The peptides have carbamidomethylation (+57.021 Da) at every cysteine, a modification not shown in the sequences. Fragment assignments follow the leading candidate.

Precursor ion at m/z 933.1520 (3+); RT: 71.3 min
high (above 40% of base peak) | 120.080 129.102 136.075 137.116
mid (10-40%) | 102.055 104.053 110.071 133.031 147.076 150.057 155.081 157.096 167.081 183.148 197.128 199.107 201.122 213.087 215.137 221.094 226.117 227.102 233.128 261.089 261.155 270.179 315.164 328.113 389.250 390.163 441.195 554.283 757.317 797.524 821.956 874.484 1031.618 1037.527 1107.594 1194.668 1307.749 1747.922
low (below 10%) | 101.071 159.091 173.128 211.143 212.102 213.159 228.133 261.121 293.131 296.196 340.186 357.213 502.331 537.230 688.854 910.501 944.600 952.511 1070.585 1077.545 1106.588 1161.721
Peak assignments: 120.080 [immonium F] | 129.102 [a2] | 136.075 [immonium Y] | 157.096 [b2] | 261.155 [y2] | 270.179 [b3] | 296.196 [int. PVV] | 328.113 [int. PDD] | 357.213 [b4] | 389.250 [y3] | 441.195 [int. PDDL] | 502.331 [y4] | 554.283 [int. PDDLL] | 797.524 [y7] | 874.484 [y15++] | 944.600 [y8] | 952.511 [y17++] | 1031.618 [y9] | 1194.668 [y10] | 1307.749 [y11] | 1747.922 [y15]
Proposed peptide: GVISDGNSYGVPDDLLYSFPVVIKNK with an M+1 precursor
Posterior probability: 90%
Elemental formula: C128H198N30O40
Calculated mass: 2795.4382 Da
Share of listed intensity explained: 46%
Bond coverage: 13 of 25
From protein: Malate dehydrogenase, cytoplasmic (MDH1, P40925)
Protein's organism: Homo sapiens
Neutral mass: 2796.434 Da (M+1 peak)
Order taken from the database: G1-V2, D5-Y9, G10-V11, P12-L15, P20-V22, N25-K26

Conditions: Biological source: Homo sapiens. Experimental condition: material: cell lysate; method: SILAC, Q Exactive; silac pair: MCF-10A vs MCF-7. Fragmentation mode: HCD.